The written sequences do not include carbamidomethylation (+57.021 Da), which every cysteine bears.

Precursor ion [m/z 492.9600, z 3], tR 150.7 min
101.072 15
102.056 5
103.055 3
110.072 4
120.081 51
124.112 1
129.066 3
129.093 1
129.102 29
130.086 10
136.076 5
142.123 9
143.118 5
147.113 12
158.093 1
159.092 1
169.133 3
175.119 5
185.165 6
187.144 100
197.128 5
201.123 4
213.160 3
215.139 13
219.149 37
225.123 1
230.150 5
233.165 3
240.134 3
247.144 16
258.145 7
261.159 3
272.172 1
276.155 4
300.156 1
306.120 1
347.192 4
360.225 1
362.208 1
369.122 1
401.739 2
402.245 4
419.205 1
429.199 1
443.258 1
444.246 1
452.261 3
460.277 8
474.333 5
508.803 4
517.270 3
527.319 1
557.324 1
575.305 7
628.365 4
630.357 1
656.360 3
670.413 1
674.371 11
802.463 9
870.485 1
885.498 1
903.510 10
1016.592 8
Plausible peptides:
* TIFVLTKVDLAEK (confidence 99%)
Modified residues: none
Molecular formula: C69H117N15O20
Calculated monoisotopic mass: 1475.8599 Da
Precursor error: -1.2 ppm
Protein: Dynamin-like GTPase OPA1, mitochondrial (OPA1, O60313)
Organism: Homo sapiens
Precursor neutral mass: 1475.858 Da
Matched peaks: imm(E) (102.056); imm(F) (120.081); y1-H2O (129.102); y1-NH3 (130.086); y1 (147.113); internal VL-CO (185.165); a2 (187.144); b2-H2O (197.128); internal VL (213.160); b2 (215.139); internal FV-CO (219.149); internal TK (230.150); internal IF-CO (233.165); internal FV (247.144); y2-H2O (258.145); internal IF (261.159); y2 (276.155); internal DLA (300.156); y3 (347.192); internal IFV (360.225); b3 (362.208); y7++ (401.739); internal DLAE (429.199); internal TKVD (444.246); y8++ (452.261); y4 (460.277); y9++ (508.803); y5 (575.305); y6-H2O (656.360); y6 (674.371); y7 (802.463); y8-H2O (885.498); y8 (903.510); y9 (1016.592)

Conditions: The biological source of the sample is Homo sapiens. Sample conditions: material: peripheral blood mononuclear cells; treatment: inflammatory stimulation; extract: cytoplasmic protein fraction; method: Q Exactive, shotgun LC-MS/MS. The enzyme used for digestion was trypsin. Fragmentation = HCD.